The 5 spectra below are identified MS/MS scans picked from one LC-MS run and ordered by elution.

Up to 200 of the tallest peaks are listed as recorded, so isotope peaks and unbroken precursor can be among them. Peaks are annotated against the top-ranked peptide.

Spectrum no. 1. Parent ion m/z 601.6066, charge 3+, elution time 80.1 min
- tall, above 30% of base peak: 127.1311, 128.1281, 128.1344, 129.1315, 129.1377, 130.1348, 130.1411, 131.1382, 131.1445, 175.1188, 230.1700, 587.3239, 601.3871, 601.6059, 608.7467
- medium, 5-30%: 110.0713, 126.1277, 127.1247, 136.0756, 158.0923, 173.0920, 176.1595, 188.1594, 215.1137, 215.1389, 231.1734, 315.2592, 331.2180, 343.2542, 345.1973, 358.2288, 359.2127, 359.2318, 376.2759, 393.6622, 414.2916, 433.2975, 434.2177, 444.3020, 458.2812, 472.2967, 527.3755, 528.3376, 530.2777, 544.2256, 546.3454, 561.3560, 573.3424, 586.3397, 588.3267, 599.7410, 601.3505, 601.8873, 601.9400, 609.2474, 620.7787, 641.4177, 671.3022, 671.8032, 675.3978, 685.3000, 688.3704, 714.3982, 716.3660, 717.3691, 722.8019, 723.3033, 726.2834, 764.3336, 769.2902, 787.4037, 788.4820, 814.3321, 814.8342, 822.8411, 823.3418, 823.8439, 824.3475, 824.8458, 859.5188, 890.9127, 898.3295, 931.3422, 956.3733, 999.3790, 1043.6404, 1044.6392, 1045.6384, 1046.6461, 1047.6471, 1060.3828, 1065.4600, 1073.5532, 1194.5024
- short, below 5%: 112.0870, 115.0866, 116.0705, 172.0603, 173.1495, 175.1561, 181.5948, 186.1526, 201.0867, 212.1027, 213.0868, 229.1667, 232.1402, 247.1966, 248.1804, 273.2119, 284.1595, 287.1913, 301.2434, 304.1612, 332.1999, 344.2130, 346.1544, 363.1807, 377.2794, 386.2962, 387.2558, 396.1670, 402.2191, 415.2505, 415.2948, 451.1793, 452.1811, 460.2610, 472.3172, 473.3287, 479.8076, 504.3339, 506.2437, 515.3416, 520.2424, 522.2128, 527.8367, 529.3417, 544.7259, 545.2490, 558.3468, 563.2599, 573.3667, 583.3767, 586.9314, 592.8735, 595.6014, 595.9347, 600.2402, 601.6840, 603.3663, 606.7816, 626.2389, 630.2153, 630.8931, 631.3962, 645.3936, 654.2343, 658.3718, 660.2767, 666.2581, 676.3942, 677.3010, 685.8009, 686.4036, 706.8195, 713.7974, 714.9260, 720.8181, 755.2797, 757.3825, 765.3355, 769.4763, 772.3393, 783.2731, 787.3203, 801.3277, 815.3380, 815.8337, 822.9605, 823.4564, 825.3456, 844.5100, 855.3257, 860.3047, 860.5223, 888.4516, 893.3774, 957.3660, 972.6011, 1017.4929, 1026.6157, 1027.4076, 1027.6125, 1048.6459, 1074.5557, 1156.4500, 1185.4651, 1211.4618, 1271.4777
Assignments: 230.1700 is cleaved tag | 130.1411 is tag reporter | 129.1315 is tag reporter | 131.1445 is tag reporter | 128.1344 is tag reporter | 587.3239 is b(3) | 130.1348 is tag reporter | 601.6059 is precursor(3+) | 131.1382 is tag reporter | 129.1377 is tag reporter | 128.1281 is tag reporter | 608.7467 is y(11)(2+) | 127.1311 is tag reporter | 175.1188 is y(1) | 126.1277 is tag reporter | 127.1247 is tag reporter | 544.2256 is y(10)(2+) | 359.2127 is b(1) | 716.3660 is b(4) | 601.9400 is precursor(3+) 13C | 722.8019 is y(13)(2+) | 434.2177 is y(4) | 472.2967 is b(2) | 764.3336 is y(7) | 331.2180 is a(1) | 609.2474 is y(11)(2+) 13C | 588.3267 is b(3) 13C | 787.4037 is b(5) | 215.1137 is y(2)-NH3 | 158.0923 is y(1)-NH3 | 231.1734 is cleaved tag 13C | 688.3704 is a(4) | 723.3033 is y(13)(2+) 13C | 599.7410 is y(11)-H2O(2+) | 898.3295 is y(8)-NH3 | 444.3020 is a(2) | 717.3691 is b(4) 13C | 999.3790 is y(9)-NH3 | 660.2767 is y(6)-NH3 | 600.2402 is y(11)-H2O(2+) 13C | 232.1402 is y(2) | 595.9347 is precursor-H2O(3+) 13C | 544.7259 is y(10)(2+) 13C | 112.0870 is Imm-R-NH3 | 363.1807 is y(3) | 595.6014 is precursor-H2O(3+) | 677.3010 is y(6) | 563.2599 is y(5) | 545.2490 is y(5)-H2O | 713.7974 is y(13)-H2O(2+) | 765.3355 is y(7) 13C | 346.1544 is y(3)-NH3 | 888.4516 is b(6) | 666.2581 is y(12)(2+)
Sequences that fit:
  (tmt)-ELDEATESNEAMGR + a sodium ion in place of a proton (+21.982 Da) (site open) - very likely

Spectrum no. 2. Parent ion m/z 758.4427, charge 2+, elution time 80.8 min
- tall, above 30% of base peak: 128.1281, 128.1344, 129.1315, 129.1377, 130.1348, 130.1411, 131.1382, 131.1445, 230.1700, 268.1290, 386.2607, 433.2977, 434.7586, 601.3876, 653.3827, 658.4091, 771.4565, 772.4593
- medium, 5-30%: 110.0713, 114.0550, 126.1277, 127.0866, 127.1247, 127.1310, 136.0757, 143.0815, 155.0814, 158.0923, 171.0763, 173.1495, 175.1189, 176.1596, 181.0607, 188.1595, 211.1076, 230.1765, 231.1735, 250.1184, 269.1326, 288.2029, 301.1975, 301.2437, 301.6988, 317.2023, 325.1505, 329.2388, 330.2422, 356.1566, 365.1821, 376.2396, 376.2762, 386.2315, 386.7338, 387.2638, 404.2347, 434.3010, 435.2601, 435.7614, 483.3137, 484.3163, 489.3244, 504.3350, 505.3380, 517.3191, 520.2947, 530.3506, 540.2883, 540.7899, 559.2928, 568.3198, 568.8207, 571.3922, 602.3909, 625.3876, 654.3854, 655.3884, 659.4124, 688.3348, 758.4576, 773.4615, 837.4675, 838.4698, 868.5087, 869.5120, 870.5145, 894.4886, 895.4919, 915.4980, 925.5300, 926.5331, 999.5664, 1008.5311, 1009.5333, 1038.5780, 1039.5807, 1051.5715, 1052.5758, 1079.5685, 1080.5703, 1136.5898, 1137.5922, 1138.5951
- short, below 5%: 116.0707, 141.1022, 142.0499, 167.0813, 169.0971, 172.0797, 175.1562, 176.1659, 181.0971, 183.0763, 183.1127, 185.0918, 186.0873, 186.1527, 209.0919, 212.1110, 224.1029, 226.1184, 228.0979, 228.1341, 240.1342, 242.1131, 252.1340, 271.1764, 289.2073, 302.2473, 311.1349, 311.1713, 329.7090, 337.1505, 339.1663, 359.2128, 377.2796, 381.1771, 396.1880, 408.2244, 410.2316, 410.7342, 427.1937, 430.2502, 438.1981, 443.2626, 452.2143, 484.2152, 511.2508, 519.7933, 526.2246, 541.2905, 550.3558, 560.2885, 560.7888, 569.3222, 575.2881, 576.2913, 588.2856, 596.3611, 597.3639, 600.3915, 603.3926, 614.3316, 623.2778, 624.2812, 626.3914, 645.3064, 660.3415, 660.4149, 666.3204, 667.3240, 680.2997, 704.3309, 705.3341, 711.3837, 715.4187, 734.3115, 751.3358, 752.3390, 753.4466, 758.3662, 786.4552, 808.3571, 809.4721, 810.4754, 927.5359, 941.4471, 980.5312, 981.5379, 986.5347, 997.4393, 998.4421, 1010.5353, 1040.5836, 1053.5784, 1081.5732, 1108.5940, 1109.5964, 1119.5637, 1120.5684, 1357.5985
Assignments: 230.1700 is cleaved tag | 131.1445 is tag reporter | 129.1315 is tag reporter | 130.1411 is tag reporter | 130.1348 is tag reporter | 601.3876 is y(4) | 433.2977 is y(2) | 131.1382 is tag reporter | 128.1344 is tag reporter | 128.1281 is tag reporter | 129.1377 is tag reporter | 376.2762 is y(1) | 127.1310 is tag reporter | 126.1277 is tag reporter | 530.3506 is y(3) | 404.2347 is b(2) | 602.3909 is y(4) 13C | 758.4576 is a(6) | 127.1247 is tag reporter | 434.3010 is y(2) 13C | 231.1735 is cleaved tag 13C | 517.3191 is b(3) | 489.3244 is a(3) | 317.2023 is b(1) | 915.4980 is b(7) | 999.5664 is y(8) | 376.2396 is a(2) | 377.2796 is y(1) 13C | 596.3611 is b(4)-H2O | 597.3639 is b(4)-H2O 13C | 715.4187 is b(5) | 986.5347 is b(8) | 603.3926 is y(4) 13C2 | 786.4552 is b(6)
Sequences that fit:
  (tmt)-SSLPTAEAPGK(tmt) - near certain
Modified residues: a TMT 6/10/11-plex tag on the N-terminus and a TMT 6/10/11-plex tag on K11
Intensity explained: 37%
Cleavage: one end was not made by the enzyme

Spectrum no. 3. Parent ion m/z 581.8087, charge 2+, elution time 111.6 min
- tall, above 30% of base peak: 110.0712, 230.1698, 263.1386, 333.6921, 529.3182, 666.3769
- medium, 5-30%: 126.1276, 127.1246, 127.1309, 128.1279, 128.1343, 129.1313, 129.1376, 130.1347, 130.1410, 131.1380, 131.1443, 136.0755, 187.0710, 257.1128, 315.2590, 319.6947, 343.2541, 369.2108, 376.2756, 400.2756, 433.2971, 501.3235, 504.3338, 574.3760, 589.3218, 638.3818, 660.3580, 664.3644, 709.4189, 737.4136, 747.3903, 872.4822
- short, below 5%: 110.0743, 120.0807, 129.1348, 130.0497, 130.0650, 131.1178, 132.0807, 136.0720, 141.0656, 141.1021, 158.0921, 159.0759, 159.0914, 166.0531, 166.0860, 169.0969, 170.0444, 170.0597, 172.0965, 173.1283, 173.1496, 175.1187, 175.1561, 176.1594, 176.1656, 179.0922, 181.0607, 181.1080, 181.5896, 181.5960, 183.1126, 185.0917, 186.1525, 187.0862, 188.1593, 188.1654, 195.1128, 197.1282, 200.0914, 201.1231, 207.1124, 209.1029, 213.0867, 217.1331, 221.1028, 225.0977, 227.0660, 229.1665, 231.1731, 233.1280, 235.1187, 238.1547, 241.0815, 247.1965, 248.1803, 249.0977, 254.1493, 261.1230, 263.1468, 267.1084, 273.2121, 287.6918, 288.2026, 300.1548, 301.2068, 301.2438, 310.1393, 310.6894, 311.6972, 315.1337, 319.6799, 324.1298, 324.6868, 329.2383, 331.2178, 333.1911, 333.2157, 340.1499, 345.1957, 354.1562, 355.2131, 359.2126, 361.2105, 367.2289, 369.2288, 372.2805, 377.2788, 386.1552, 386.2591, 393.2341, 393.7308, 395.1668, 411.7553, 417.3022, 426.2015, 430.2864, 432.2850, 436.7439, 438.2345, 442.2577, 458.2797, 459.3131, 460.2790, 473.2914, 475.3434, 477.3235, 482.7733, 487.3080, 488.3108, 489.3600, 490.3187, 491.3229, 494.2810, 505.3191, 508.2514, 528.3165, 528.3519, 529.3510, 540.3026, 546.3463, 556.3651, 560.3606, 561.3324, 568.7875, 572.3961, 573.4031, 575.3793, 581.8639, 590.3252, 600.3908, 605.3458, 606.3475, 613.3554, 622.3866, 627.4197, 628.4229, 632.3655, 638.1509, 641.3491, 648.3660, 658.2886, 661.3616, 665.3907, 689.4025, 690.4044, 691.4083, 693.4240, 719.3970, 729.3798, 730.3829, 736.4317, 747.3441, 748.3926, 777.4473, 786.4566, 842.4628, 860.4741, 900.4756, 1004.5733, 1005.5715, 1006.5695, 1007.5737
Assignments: 529.3182 is b(3) | 333.6921 is b(4)(2+) | 263.1386 is y(2) | 666.3769 is b(4) | 110.0712 is Imm-H | 230.1698 is cleaved tag | 638.3818 is a(4) | 737.4136 is b(5) | 130.1410 is tag reporter | 501.3235 is a(3) | 131.1443 is tag reporter | 129.1313 is tag reporter | 130.1347 is tag reporter | 709.4189 is a(5) | 400.2756 is b(2) | 128.1343 is tag reporter | 129.1376 is tag reporter | 131.1380 is tag reporter | 136.0755 is Imm-Y | 127.1309 is tag reporter | 128.1279 is tag reporter | 126.1276 is tag reporter | 369.2108 is b(5)(2+) | 127.1246 is tag reporter | 343.2541 is b(1) | 872.4822 is a(6) | 187.0710 is GE internal | 315.2590 is a(1) | 120.0807 is Imm-F | 719.3970 is b(5)-H2O | 324.6868 is b(4)-H2O(2+) | 233.1280 is YP-CO internal | 900.4756 is b(6) | 324.1298 is GEH internal | 261.1230 is YP internal | 231.1731 is cleaved tag 13C | 426.2015 is y(3) | 395.1668 is GEHA internal | 166.0860 is y(1) | 267.1084 is EH internal | 372.2805 is a(2) | 181.1080 is HA-CO internal | 209.1029 is HA internal | 648.3660 is b(4)-H2O | 249.0977 is EH-H2O internal | 159.0759 is GE-CO internal | 129.1348 is tag reporter
Sequences that fit:
  (tmt)-LGEHAYPF - very likely
Modified residues: a TMT 6/10/11-plex tag on the N-terminus
Intensity explained: 66%
Cleavage: one end was not made by the enzyme

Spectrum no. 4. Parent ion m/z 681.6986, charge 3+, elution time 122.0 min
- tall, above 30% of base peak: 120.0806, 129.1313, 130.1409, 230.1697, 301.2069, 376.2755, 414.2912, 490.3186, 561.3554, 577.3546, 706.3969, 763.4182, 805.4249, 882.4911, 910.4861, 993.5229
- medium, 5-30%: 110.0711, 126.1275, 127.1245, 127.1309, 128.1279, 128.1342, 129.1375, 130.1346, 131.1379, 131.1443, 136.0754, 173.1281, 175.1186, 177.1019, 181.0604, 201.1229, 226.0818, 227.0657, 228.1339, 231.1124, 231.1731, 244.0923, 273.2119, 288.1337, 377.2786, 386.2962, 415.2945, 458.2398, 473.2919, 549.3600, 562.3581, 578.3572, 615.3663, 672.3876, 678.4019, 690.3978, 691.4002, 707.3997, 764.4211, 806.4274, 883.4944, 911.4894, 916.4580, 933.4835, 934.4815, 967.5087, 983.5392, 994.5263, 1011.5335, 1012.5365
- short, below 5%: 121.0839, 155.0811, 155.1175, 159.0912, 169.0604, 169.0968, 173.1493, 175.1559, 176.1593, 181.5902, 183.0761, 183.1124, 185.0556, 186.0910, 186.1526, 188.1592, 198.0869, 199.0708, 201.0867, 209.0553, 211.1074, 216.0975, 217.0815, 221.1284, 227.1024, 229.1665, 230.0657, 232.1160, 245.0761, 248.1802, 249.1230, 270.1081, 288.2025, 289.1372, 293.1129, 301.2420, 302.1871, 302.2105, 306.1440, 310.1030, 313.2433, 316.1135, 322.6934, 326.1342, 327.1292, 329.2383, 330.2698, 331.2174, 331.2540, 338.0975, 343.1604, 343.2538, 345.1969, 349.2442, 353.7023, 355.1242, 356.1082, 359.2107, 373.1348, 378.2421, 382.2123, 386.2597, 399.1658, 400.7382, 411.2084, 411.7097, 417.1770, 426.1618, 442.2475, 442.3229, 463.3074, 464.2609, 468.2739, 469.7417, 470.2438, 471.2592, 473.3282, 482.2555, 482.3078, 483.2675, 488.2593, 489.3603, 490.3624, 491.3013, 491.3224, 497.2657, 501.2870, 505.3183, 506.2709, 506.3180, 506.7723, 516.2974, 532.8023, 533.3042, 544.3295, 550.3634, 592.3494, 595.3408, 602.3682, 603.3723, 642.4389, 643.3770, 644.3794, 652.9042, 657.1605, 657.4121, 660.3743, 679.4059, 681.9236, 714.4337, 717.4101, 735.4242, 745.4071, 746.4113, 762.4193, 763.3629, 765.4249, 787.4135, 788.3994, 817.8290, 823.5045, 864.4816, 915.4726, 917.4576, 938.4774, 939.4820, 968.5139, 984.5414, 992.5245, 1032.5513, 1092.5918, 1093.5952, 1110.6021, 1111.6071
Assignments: 763.4182 is b(5) | 230.1697 is cleaved tag | 706.3969 is b(4) | 414.2912 is b(2) | 376.2755 is y(1) | 490.3186 is y(2) | 577.3546 is b(3) | 993.5229 is b(7)-H2O | 561.3554 is y(3) | 910.4861 is b(6) | 120.0806 is Imm-F | 129.1313 is tag reporter | 882.4911 is a(6) | 301.2069 is b(1) | 805.4249 is y(5) | 130.1409 is tag reporter | 764.4211 is b(5) 13C | 131.1443 is tag reporter | 127.1309 is tag reporter | 1011.5335 is b(7) | 690.3978 is y(4) | 128.1342 is tag reporter | 128.1279 is tag reporter | 129.1375 is tag reporter | 126.1275 is tag reporter | 130.1346 is tag reporter | 131.1379 is tag reporter | 994.5263 is b(7)-H2O 13C | 911.4894 is b(6) 13C | 707.3997 is b(4) 13C | 916.4580 is y(6)-NH3 | 386.2962 is a(2) | 933.4835 is y(6) | 173.1281 is TV-CO internal | 288.1337 is GFT-H2O internal | 678.4019 is a(4) | 883.4944 is a(6) 13C | 231.1124 is FT-H2O internal | 244.0923 is QN(deam) internal | 1012.5365 is b(7) 13C | 672.3876 is y(4)-H2O | 273.2119 is a(1) | 473.2919 is y(2)-NH3 | 578.3572 is b(3) 13C | 136.0754 is Imm-Y | 127.1245 is tag reporter | 227.0657 is N(deam)E-H2O internal | 806.4274 is y(5) 13C | 562.3581 is y(3) 13C | 983.5392 is a(7) | 549.3600 is a(3) | 231.1731 is cleaved tag 13C | 691.4002 is y(4) 13C | 377.2786 is y(1) 13C | 415.2945 is b(2) 13C | 458.2398 is y(6)-H2O(2+) | 228.1339 is VQ internal | 934.4815 is y(6) 13C | 201.1229 is TV internal | 245.0761 is N(deam)E internal | 491.3224 is y(2) 13C | 745.4071 is b(5)-H2O | 355.1242 is QN(deam)E-H2O internal | 373.1348 is QN(deam)E internal | 917.4576 is y(6)-NH3 13C | 249.1230 is FT internal | 1092.5918 is b(8)-H2O | 544.3295 is y(3)-NH3 | 788.3994 is y(5)-NH3 | 984.5414 is a(7) 13C | 915.4726 is y(6)-H2O | 217.0815 is N(deam)E-CO internal | 679.4059 is a(4) 13C | 306.1440 is GFT internal | 121.0839 is Imm-F 13C | 1032.5513 is y(7) | 289.1372 is GFT-H2O internal 13C | 746.4113 is b(5)-H2O 13C | 787.4135 is y(5)-H2O | 293.1129 is YE internal | 1110.6021 is b(8) | 302.2105 is b(1) 13C | 343.1604 is VQN(deam) internal | 183.0761 is EA-H2O internal | 183.1124 is TV-H2O internal | 316.1135 is N(deam)EA internal | 1093.5952 is b(8)-H2O 13C | 232.1160 is FT-H2O internal 13C | 201.0867 is EA internal | 216.0975 is QN(deam)-CO internal | 735.4242 is a(5) | 550.3634 is a(3) 13C | 765.4249 is b(5) 13C2 | 221.1284 is FT-CO internal | 1111.6071 is b(8) 13C
Sequences that fit:
  (tmt)-AIYEGFTVQN(deam)EANK(tmt) - near certain
Modified residues: a TMT 6/10/11-plex tag on the N-terminus, deamidation on N10 and a TMT 6/10/11-plex tag on K14
Intensity explained: 84%

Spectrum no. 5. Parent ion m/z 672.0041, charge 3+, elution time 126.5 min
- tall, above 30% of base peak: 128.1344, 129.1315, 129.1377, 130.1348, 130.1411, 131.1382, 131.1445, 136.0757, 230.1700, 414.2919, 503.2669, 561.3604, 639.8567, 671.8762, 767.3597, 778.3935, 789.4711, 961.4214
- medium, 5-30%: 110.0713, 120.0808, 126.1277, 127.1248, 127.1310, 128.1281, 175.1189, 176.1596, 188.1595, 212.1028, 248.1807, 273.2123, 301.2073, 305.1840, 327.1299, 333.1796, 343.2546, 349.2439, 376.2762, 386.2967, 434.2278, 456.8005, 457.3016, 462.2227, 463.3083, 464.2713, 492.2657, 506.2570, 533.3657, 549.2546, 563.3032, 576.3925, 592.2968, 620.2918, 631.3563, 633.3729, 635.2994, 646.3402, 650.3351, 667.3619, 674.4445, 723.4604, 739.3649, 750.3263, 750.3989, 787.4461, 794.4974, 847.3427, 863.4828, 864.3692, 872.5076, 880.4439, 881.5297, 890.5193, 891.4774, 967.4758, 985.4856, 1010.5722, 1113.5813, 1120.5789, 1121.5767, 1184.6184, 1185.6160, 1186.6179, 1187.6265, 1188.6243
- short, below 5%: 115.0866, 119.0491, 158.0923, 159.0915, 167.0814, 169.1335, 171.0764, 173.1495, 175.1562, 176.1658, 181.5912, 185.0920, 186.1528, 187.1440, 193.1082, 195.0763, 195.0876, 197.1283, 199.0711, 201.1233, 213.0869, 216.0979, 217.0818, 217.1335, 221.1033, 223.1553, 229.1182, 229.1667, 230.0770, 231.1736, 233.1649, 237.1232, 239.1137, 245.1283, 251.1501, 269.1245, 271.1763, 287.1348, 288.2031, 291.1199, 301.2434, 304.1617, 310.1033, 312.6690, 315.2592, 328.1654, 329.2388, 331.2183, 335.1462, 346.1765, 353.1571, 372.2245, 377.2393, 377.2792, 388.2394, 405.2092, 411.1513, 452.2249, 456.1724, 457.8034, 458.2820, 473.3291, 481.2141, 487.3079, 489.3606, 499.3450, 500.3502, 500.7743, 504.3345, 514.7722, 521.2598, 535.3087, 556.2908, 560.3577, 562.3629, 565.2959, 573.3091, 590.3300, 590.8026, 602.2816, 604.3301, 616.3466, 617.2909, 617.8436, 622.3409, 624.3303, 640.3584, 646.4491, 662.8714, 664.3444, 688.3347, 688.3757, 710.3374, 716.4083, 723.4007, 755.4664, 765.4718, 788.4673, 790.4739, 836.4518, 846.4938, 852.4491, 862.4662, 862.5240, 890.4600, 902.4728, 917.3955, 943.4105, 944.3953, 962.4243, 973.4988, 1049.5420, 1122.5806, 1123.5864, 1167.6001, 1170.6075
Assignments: 230.1700 is cleaved tag | 130.1411 is tag reporter | 789.4711 is b(5) | 129.1315 is tag reporter | 130.1348 is tag reporter | 129.1377 is tag reporter | 561.3604 is b(3) | 131.1445 is tag reporter | 131.1382 is tag reporter | 136.0757 is Imm-Y | 961.4214 is y(8) | 128.1344 is tag reporter | 414.2919 is b(2) | 127.1310 is tag reporter | 175.1189 is y(1) | 126.1277 is tag reporter | 128.1281 is tag reporter | 301.2073 is b(1) | 127.1248 is tag reporter | 864.3692 is y(7) | 635.2994 is y(5) | 674.4445 is b(4) | 120.0808 is Imm-F | 872.5076 is b(6)-H2O | 750.3263 is y(6) | 506.2570 is y(4) | 890.5193 is b(6) | 273.2123 is a(1) | 386.2967 is a(2) | 327.1299 is PND internal | 533.3657 is a(3) | 847.3427 is y(7)-NH3 | 617.2909 is y(5)-H2O | 231.1736 is cleaved tag 13C | 158.0923 is y(1)-NH3 | 944.3953 is y(8)-NH3 | 862.5240 is a(6) | 646.4491 is a(4) | 405.2092 is y(3) | 456.1724 is PNDE internal | 790.4739 is b(5) 13C | 962.4243 is y(8) 13C | 304.1617 is y(2) | 287.1348 is y(2)-NH3 | 481.2141 is y(8)(2+) | 562.3629 is b(3) 13C | 943.4105 is y(8)-H2O
Sequences that fit:
  (tmt)-AIFLDTYPNDETTER - near certain
Modified residues: a TMT 6/10/11-plex tag on the N-terminus
Intensity explained: 48%
Cleavage: one end was not made by the enzyme

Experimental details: The material is from Sus scrofa domesticus. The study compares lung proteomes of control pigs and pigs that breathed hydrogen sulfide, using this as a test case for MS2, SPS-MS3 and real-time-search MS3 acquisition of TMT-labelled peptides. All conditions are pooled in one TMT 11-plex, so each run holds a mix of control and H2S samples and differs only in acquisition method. Conditions of this sample: material: lung tissue; tmt mix: control and hydrogen sulfide inhalation lung samples; fraction: fraction 4. The proteins had been digested by trypsin. MS/MS on Orbitrap Fusion Lumos, fragmentation by HCD.